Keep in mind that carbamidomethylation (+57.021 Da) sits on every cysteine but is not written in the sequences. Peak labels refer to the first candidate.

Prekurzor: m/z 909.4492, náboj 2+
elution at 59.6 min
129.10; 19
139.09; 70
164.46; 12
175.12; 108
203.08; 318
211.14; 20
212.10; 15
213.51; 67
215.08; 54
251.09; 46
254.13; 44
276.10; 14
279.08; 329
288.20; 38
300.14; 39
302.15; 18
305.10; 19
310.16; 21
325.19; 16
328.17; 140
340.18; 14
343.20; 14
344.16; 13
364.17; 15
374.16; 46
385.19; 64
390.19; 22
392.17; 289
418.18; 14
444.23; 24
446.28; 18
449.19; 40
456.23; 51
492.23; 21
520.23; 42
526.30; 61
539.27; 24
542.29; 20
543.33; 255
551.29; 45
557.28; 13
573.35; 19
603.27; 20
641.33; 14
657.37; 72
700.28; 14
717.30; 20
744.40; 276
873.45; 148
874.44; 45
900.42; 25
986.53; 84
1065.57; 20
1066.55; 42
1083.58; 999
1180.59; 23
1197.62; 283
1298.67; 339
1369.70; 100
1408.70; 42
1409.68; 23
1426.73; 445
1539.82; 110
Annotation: y1 +R (175.12), y2 +I (288.20), y4 +GT (446.28), y5 +P (543.33), y6 +N (657.37), y7 +S (744.40), y8 +E (873.45), y9 +L (986.53), y10 +P (1083.58), y10++ (542.29), y11 +N (1197.62), y12 +T (1298.67), y13 +A (1369.70), y14 +G (1426.73), y15 +L (1539.82), b2 +M[+15.9949]M (279.08), b3 +L (392.17), b4 +G (449.19), b5 +A (520.23), y5-NH3 (526.30), y10-H2O (1065.57), y10-NH3 (1066.55), y11-NH3 (1180.59), y12-NH3++ (641.33), y14-H2O (1408.70), b2-CH4SO (215.08), b3-CH4SO (328.17), b3-H2O (374.16), b4-CH4SO (385.19), b5-CH4SO (456.23), b6-CH4SO (557.28), b6-H2O (603.27), b7-H2O (717.30), a2 (251.09), a3 (364.17), a5 (492.23), internal PL (211.14), internal NP (212.10), internal MLG (302.15), internal NPL (325.19), internal PLE (340.18), internal LGAT (343.20)
Assignment: M[+15.9949]MLGATNPLESNPGTIR
Est. probability: 0.55
Other candidates: MM[+15.9949]LGATNPLESNPGTIR - 0.45
Too few site-determining ions to place the modification firmly.
From protein: Nucleoside diphosphate kinase (DPMN_116739, A0A9D4KPC5)
Residues: 91-107
Protein's organism: Dreissena polymorpha

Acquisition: The sample comes from Dreissena polymorpha. Digestion protease: trypsin. Instrument: Q Exactive HF.